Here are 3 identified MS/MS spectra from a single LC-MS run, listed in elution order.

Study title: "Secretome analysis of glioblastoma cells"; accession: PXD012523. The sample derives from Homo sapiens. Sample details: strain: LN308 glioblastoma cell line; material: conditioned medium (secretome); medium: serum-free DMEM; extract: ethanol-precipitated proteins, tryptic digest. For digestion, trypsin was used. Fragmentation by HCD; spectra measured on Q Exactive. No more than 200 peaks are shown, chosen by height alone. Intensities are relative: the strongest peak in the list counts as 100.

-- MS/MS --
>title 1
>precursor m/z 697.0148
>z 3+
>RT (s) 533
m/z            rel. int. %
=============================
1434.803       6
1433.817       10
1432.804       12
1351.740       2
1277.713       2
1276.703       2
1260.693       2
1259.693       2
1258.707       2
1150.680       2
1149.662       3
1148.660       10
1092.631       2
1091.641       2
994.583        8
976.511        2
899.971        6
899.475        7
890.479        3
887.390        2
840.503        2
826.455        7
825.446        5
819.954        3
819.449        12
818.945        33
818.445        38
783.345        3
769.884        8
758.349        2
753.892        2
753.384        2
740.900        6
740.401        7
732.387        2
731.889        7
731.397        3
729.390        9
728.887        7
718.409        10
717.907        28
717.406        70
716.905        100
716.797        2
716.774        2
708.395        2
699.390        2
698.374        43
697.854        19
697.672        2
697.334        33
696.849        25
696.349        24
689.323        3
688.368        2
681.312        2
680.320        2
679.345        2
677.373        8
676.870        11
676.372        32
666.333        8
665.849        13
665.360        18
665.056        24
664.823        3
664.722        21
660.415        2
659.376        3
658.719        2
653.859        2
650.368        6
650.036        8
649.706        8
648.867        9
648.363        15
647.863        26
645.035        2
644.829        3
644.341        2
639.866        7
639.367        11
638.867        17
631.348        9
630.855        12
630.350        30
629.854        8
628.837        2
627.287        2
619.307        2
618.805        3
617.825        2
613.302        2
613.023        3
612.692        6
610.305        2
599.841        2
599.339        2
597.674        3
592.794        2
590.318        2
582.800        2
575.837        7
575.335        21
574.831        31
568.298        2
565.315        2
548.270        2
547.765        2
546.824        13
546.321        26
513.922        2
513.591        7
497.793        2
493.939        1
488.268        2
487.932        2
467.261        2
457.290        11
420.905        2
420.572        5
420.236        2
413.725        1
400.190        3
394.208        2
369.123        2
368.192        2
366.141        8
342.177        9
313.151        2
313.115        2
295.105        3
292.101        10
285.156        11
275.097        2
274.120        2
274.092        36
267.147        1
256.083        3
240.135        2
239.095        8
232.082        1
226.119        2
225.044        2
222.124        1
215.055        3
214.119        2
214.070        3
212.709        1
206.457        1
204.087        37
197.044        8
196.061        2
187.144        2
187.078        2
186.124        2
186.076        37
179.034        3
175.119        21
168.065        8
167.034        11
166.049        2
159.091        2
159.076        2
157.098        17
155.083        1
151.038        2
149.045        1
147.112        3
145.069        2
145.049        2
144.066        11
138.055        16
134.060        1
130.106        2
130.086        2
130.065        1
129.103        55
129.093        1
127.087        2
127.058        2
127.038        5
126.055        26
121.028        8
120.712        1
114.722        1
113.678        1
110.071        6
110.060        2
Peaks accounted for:
m/z 175.119: y1 +R
m/z 457.290: y4 +PGK
m/z 840.503: y8
m/z 994.583: y10 +PG
m/z 1091.641: y11 +P
m/z 546.321: y11 2+
m/z 1148.660: y12 +G
m/z 574.831: y12 2+
m/z 1276.703: y13 +Q
m/z 638.867: y13 2+
m/z 157.098: b2 +GV
m/z 285.156: b3 +Q
m/z 342.177: b4 +G
m/z 629.854: b14 2+
m/z 1259.693: y13-NH3
m/z 630.350: y13-NH3 2+
m/z 129.103: a2
m/z 138.055: ox HexNAc fragment
m/z 144.066: ox HexNAc fragment
m/z 168.065: ox HexNAc-2H2O
m/z 186.076: ox HexNAc-H2O
m/z 204.087: ox HexNAc
m/z 274.092: ox NeuAc-H2O
m/z 292.101: ox NeuAc
m/z 366.141: ox HexHexNAc
m/z 716.905: Y0 2+
m/z 818.445: Y1 2+
m/z 1432.804: Y0
m/z 127.087: internal GP-CO
m/z 155.083: internal GP
m/z 159.076: internal TG
m/z 186.124: internal GK
m/z 313.151: internal GPTG
m/z 130.106: a2 M+1
m/z 145.069: ox HexNAc fragment M+1
m/z 187.078: ox HexNAc-H2O M+1
m/z 275.097: ox NeuAc-H2O M+1
m/z 546.824: y11 2+ M+1
m/z 575.335: y12 2+ M+1
m/z 575.837: y12 2+ M+2
m/z 630.855: y13-NH3 2+ M+1
m/z 639.367: y13 2+ M+1
m/z 639.866: y13 2+ M+2
m/z 717.406: Y0 2+ M+1
m/z 717.907: Y0 2+ M+2
m/z 718.409: Y0 2+ M+3
m/z 818.945: Y1 2+ M+1
m/z 819.449: Y1 2+ M+2
m/z 819.954: Y1 2+ M+3
m/z 1149.662: y12 M+1
m/z 1260.693: y13-NH3 M+1
m/z 1277.713: y13 M+1
m/z 1433.817: Y0 M+1
Candidates, best first:
1) GVQGPPGPT[+656.2276]GKPGKR | 0.90
Modifications: O-linked sugar of composition HexNAc1Hex1NeuAc1 on T9
Bond coverage: 7 of 14

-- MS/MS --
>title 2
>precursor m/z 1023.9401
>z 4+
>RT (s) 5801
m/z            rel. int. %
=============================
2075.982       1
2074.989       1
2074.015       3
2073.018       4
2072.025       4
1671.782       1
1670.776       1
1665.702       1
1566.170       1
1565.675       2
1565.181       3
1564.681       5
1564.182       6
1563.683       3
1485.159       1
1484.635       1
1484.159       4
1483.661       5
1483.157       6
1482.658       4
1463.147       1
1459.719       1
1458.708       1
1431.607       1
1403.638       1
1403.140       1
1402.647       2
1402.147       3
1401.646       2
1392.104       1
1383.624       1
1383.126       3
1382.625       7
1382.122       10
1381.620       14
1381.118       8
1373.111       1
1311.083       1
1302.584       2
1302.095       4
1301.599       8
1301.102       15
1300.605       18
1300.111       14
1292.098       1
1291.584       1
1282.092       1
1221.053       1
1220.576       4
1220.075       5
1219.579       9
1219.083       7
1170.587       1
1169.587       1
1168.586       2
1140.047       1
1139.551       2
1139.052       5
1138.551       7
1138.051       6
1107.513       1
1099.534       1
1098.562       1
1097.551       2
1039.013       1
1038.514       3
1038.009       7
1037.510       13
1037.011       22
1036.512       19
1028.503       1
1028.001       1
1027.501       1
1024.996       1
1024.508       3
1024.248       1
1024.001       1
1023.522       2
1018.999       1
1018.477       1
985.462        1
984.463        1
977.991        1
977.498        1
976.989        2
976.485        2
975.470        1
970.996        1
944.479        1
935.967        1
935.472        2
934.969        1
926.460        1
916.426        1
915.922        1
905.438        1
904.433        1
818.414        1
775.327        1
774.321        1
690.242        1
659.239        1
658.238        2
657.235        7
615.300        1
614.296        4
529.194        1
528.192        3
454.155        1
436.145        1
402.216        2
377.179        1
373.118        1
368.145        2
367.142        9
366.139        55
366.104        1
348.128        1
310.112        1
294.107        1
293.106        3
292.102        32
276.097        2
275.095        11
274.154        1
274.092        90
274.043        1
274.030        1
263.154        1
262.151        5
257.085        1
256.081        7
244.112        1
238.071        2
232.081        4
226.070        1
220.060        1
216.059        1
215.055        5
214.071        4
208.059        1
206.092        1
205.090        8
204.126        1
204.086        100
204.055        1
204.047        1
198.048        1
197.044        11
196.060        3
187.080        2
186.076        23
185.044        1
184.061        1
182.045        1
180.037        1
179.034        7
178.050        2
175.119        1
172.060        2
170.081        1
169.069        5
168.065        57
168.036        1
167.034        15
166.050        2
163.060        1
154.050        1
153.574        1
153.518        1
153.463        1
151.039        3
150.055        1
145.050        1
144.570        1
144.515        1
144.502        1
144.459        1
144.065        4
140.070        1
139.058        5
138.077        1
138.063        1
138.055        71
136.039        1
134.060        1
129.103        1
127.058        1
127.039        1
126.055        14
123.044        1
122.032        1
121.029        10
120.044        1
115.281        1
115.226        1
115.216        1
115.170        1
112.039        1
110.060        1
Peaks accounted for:
m/z 262.151: y2 +SR
m/z 402.216: b3 +KLC[+57.0215]
m/z 614.296: b5 +PD
m/z 774.321: b6 +C[+57.0215]
m/z 984.463: b8 +PL
m/z 1097.551: b9 +L
m/z 1168.586: b10 +A
m/z 138.055: ox HexNAc fragment
m/z 144.065: ox HexNAc fragment
m/z 168.065: ox HexNAc-2H2O
m/z 186.076: ox HexNAc-H2O
m/z 204.086: ox HexNAc
m/z 366.139: ox HexHexNAc
m/z 528.192: ox Hex2HexNAc
m/z 934.969: Y0 2+
m/z 1036.512: Y1 2+
m/z 1138.051: Y2 2+
m/z 1219.083: Y3 2+
m/z 1300.111: Y4 2+
m/z 1381.118: Y5 2+
m/z 2072.025: Y1
m/z 373.118: internal C[+57.0215]PD
m/z 139.058: ox HexNAc fragment M+1
m/z 169.069: ox HexNAc-2H2O M+1
m/z 187.080: ox HexNAc-H2O M+1
m/z 205.090: ox HexNAc M+1
m/z 206.092: ox HexNAc M+2
m/z 263.154: y2 M+1
m/z 367.142: ox HexHexNAc M+1
m/z 368.145: ox HexHexNAc M+2
m/z 529.194: ox Hex2HexNAc M+1
m/z 615.300: b5 M+1
m/z 775.327: b6 M+1
m/z 935.472: Y0 2+ M+1
m/z 935.967: Y0 2+ M+2
m/z 985.462: b8 M+1
m/z 1037.011: Y1 2+ M+1
m/z 1037.510: Y1 2+ M+2
m/z 1038.009: Y1 2+ M+3
m/z 1098.562: b9 M+1
m/z 1138.551: Y2 2+ M+1
m/z 1139.052: Y2 2+ M+2
m/z 1139.551: Y2 2+ M+3
m/z 1169.587: b10 M+1
m/z 1170.587: b10 M+2
m/z 1219.579: Y3 2+ M+1
m/z 1220.075: Y3 2+ M+2
m/z 1220.576: Y3 2+ M+3
m/z 1300.605: Y4 2+ M+1
m/z 1301.102: Y4 2+ M+2
m/z 1301.599: Y4 2+ M+3
m/z 1381.620: Y5 2+ M+1
m/z 1382.122: Y5 2+ M+2
m/z 1382.625: Y5 2+ M+3
m/z 2073.018: Y1 M+1
m/z 2074.015: Y1 M+2
Candidates, best first:
1) KLC[+57.0215]PDC[+57.0215]PLLAPLNDSR carrying about 2223 Da of N-glycan of unsettled composition, taking the precursor as the M+1 isotope peak | 0.90

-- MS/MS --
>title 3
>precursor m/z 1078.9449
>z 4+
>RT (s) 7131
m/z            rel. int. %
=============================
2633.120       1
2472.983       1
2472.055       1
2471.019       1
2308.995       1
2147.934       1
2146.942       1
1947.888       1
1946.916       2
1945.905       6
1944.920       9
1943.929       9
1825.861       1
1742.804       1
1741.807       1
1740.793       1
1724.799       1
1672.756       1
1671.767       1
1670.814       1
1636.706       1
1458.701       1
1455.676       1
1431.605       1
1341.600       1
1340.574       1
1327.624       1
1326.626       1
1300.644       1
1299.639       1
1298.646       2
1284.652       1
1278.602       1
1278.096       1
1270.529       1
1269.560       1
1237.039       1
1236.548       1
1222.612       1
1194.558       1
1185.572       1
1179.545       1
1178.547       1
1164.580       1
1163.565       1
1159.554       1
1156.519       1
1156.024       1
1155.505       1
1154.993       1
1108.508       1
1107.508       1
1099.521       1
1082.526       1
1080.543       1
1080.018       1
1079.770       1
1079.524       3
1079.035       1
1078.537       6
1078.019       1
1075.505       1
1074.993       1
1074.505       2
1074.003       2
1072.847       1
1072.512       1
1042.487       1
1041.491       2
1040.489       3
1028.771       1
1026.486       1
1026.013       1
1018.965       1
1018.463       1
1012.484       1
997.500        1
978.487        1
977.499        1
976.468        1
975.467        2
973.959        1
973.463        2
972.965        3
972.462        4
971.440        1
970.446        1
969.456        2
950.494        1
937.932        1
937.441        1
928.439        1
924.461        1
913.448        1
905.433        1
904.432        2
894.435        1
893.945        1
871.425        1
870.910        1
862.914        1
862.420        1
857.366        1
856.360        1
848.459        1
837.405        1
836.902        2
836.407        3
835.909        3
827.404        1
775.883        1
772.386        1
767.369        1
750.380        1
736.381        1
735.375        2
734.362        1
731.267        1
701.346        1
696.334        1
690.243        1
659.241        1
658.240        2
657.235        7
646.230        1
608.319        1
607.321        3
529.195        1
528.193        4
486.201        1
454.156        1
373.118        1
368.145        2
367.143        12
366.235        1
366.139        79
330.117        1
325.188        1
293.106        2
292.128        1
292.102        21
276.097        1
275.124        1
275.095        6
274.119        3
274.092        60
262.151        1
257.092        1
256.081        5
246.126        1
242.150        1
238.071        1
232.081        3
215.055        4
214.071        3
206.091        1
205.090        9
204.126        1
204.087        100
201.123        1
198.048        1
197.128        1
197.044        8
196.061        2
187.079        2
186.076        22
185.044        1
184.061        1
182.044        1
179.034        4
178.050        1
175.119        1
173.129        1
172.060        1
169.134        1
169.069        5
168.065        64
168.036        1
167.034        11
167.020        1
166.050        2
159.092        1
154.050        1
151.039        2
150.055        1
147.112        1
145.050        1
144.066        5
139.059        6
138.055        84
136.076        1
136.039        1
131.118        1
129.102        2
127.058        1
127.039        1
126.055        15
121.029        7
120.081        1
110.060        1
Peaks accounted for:
m/z 262.151: y2 +SR
m/z 274.119: b2 +LC[+57.0215]
m/z 646.230: b5 +PDC[+57.0215]
m/z 969.456: b8 +PLL
m/z 1040.489: b9 +A
m/z 138.055: ox HexNAc fragment
m/z 144.066: ox HexNAc fragment
m/z 168.065: ox HexNAc-2H2O
m/z 186.076: ox HexNAc-H2O
m/z 204.087: ox HexNAc
m/z 274.092: ox NeuAc-H2O
m/z 292.102: ox NeuAc
m/z 366.139: ox HexHexNAc
m/z 528.193: ox Hex2HexNAc
m/z 657.235: ox HexHexNAcNeuAc
m/z 972.462: Y1 2+
m/z 1074.003: Y2 2+
m/z 1943.929: Y1
m/z 325.188: internal PLN
m/z 373.118: internal C[+57.0215]PD
m/z 486.201: internal DC[+57.0215]PL
m/z 696.334: internal PDC[+57.0215]PLL
m/z 139.059: ox HexNAc fragment M+1
m/z 169.069: ox HexNAc-2H2O M+1
m/z 187.079: ox HexNAc-H2O M+1
m/z 205.090: ox HexNAc M+1
m/z 206.091: ox HexNAc M+2
m/z 275.095: ox NeuAc-H2O M+1
m/z 275.124: b2 M+1
m/z 276.097: ox NeuAc-H2O M+2
m/z 293.106: ox NeuAc M+1
m/z 367.143: ox HexHexNAc M+1
m/z 368.145: ox HexHexNAc M+2
m/z 529.195: ox Hex2HexNAc M+1
m/z 658.240: ox HexHexNAcNeuAc M+1
m/z 659.241: ox HexHexNAcNeuAc M+2
m/z 972.965: Y1 2+ M+1
m/z 973.463: Y1 2+ M+2
m/z 973.959: Y1 2+ M+3
m/z 1041.491: b9 M+1
m/z 1042.487: b9 M+2
m/z 1074.505: Y2 2+ M+1
m/z 1944.920: Y1 M+1
Candidates, best first:
1) LC[+57.0215]PDC[+57.0215]PLLAPLN[+2569.9046]DSR isolated at M+2 | 0.90
Modifications: carbamidomethylation on C2, carbamidomethylation on C5 and an N-glycan of composition HexNAc5Hex6NeuAc2 on N12
Bond coverage: 5 of 14